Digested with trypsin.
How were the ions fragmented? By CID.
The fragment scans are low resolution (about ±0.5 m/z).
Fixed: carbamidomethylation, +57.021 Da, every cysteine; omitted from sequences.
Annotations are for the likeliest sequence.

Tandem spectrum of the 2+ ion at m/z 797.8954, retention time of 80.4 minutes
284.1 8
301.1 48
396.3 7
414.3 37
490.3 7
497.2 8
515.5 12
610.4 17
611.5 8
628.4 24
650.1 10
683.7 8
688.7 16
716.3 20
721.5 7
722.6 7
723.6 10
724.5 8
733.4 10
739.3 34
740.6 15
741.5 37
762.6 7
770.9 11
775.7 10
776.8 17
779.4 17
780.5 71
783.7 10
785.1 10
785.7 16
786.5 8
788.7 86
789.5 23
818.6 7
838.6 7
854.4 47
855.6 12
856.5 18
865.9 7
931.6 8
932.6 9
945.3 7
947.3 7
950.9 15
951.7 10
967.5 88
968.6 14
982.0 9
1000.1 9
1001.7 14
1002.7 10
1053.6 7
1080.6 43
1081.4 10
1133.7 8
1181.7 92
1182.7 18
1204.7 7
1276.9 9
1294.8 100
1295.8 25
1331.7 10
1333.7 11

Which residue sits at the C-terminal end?
R (arginine).

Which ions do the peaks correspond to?
739.3 is y(6), 854.4 is y(7) +D, 967.5 is y(8) +L, 1080.6 is y(9) +L, 1181.7 is y(10) +T, 1294.8 is y(11) +L, 301.1 is b(2) +YH, 414.3 is b(3) +L, 628.4 is b(5) +TL, 741.5 is b(6) +L, 856.5 is b(7) +D, 1133.7 is b(9) +NY, 1204.7 is b(10) +A, 1333.7 is b(11) +E, 721.5 is y(6)-H2O, 284.1 is b(2)-NH3, 396.3 is b(3)-H2O, 497.2 is b(4)-H2O, 610.4 is b(5)-H2O, 838.6 is b(7)-H2O, 788.7 is precursor-H2O 2+, 611.5 is b(5)-H2O isotope, 968.6 is y(8) isotope, 1081.4 is y(9) isotope, 1182.7 is y(10) isotope, 1295.8 is y(11) isotope

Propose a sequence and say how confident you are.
{"YHLTLLDNYAESR": "confident, 99%"}

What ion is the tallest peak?
The peak at m/z 1294.8 is y(11): the last 11 residues (LTLLDNYAESR), charge 1+.